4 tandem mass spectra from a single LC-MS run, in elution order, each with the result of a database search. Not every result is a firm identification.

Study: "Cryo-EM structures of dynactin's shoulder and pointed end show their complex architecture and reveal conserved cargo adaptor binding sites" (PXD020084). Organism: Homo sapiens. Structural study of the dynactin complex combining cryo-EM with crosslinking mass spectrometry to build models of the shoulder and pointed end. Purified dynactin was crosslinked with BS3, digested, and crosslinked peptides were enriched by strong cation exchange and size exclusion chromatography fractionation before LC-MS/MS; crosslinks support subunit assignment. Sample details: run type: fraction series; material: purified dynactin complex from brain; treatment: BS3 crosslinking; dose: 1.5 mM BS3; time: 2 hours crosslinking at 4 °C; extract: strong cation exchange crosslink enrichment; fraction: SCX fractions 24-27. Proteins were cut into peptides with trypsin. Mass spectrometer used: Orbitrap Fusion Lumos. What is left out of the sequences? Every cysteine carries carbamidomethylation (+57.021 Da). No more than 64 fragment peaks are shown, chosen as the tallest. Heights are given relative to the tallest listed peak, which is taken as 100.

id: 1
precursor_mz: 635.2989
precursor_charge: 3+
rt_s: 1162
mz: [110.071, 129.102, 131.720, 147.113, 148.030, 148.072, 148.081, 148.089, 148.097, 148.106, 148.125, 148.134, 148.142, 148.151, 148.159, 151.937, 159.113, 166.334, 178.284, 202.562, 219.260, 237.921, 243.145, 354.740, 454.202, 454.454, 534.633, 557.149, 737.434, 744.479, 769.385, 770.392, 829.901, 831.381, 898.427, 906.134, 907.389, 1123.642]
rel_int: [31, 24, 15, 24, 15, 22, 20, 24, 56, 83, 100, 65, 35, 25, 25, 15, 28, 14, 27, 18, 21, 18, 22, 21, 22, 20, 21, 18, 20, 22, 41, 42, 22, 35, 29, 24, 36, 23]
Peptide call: NKHPDEDAVEAEGHEVK
Probability correct: 80%
Other candidates: another sequence or form - 20%
Ions assigned: imm H at 110.071; y1-18 at 129.102; y1 at 147.113; b2 at 243.145; b8^2+ at 454.202; y7 at 769.385; y15^2+ at 831.381; y8 at 898.427; b8 at 907.389

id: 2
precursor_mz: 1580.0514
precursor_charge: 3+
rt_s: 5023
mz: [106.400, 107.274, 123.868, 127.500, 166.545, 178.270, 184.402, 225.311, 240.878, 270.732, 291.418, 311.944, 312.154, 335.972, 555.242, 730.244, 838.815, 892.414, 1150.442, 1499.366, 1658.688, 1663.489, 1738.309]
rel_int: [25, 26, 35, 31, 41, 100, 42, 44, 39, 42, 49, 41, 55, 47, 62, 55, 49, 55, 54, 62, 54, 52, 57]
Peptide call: no peptide assigned

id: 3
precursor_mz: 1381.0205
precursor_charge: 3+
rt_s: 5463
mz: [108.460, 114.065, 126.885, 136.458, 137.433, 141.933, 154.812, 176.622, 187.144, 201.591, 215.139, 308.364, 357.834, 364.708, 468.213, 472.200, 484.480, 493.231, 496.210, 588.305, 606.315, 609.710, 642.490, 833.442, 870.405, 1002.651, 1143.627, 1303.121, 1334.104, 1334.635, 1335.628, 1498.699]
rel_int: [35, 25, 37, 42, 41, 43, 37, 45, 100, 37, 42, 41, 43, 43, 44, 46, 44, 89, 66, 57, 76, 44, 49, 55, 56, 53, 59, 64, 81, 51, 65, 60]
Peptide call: unknown

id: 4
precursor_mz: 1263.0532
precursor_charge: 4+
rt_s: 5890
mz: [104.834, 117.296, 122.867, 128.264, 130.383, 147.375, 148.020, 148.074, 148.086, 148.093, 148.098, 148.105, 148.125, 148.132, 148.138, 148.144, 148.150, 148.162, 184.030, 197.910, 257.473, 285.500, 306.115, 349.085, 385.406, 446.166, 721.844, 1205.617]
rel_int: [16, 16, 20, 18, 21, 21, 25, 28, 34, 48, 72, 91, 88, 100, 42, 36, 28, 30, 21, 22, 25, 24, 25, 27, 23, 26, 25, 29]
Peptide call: none found